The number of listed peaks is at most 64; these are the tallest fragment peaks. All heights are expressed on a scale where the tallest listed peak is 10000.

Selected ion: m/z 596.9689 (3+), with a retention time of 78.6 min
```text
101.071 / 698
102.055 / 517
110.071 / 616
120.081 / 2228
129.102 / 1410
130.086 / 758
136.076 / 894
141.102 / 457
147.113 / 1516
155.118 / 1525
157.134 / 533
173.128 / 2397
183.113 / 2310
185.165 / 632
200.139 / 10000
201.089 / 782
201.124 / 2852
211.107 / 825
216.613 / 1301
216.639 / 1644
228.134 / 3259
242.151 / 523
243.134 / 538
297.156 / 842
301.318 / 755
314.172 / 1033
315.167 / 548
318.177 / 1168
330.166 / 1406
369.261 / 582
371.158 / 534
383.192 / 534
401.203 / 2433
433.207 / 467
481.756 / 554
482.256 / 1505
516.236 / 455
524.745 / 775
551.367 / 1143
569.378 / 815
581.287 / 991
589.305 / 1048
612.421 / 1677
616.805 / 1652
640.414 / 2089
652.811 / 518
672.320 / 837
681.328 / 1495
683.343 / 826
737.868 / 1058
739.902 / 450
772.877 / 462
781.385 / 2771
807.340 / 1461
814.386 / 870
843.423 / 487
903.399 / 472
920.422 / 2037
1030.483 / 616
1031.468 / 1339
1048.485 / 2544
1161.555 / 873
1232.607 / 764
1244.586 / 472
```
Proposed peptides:
1) NLSLEAIQLCDRDGNK - 0.99
Modifications: none; Protein match: Phytanoyl-CoA hydroxylase-interacting protein-like (Phyhipl, Q8BGT8); Measured neutral mass: 1787.885 Da
Ions assigned:
- 200.139: a2
- 228.134: b2
- 201.124: LS internal
- 781.385: y14++
- 1048.485: y9
- 401.203: SLEA internal
- 173.128: LS-CO internal
- 183.113: LS-H2O internal
- 920.422: y8
- 616.805: y11++
- 147.113: y1
- 681.328: y12++
- 807.340: y7
- 129.102: y1-H2O
- 330.166: SLE internal
- 318.177: y3
- 737.868: y13++
- 589.305: y5
- 314.172: LEA internal
- 581.287: y10++
- 297.156: b3-H2O
- 672.320: y12-H2O++
- 211.107: b2-NH3
- 201.089: EA internal
- 524.745: y9++
- 1232.607: y11
- 130.086: y1-NH3
- 101.071: imm Q
- 315.167: b3
- 243.134: LE internal
- 242.151: IQ internal
- 102.055: imm E
- 903.399: y8-NH3
- 433.207: y4
- 772.877: y14-NH3++
- 516.236: y9-NH3++

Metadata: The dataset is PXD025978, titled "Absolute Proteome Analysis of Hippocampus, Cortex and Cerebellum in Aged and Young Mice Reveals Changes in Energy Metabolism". Sample organism: Mus musculus. Sample conditions: strain: C57BL/10J; extract: SDS lysate, MED FASP LysC and trypsin digest. The enzyme used for digestion was trypsin. Recorded with HCD fragmentation (instrument: Q Exactive HF).